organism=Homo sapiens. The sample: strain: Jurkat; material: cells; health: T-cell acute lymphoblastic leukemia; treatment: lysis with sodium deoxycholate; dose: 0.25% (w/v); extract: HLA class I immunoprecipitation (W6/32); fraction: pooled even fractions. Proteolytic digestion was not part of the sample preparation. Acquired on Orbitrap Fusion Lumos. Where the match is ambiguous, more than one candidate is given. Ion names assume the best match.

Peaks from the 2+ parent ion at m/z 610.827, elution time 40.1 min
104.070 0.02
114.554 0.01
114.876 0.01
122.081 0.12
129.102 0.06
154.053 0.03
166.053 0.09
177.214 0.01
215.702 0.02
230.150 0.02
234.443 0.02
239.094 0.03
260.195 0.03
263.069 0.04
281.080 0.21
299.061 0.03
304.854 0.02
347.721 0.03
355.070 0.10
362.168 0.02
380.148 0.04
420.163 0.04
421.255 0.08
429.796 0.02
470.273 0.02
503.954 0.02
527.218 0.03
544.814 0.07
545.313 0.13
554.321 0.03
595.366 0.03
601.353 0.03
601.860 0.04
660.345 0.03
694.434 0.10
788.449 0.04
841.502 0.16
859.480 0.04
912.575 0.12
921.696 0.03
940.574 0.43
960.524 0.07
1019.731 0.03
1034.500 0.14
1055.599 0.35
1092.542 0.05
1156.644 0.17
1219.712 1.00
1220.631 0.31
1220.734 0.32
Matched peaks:
166.05 → y1
281.08 → y2
380.15 → y3
527.22 → y4
1092.54 → y9
595.37 → b5
694.43 → b6
347.72 → b6++
841.50 → b7
421.26 → b7++
940.57 → b8
1055.60 → b9
263.07 → y2-H2O
912.58 → a8
362.17 → FVD internal
First choice: KPRNVVFVDM(ox) (confidence 99%)
PTMs: oxidation on M10
Elemental formula: C54H89N15O15S
Explained intensity: 36%
Cleavages seen: 6 of 9
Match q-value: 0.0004
Protein: Heat shock 70 kDa protein 4 (HSPA4, P34932)
Location: 194-203
Order not shown by the fragments: P2-V5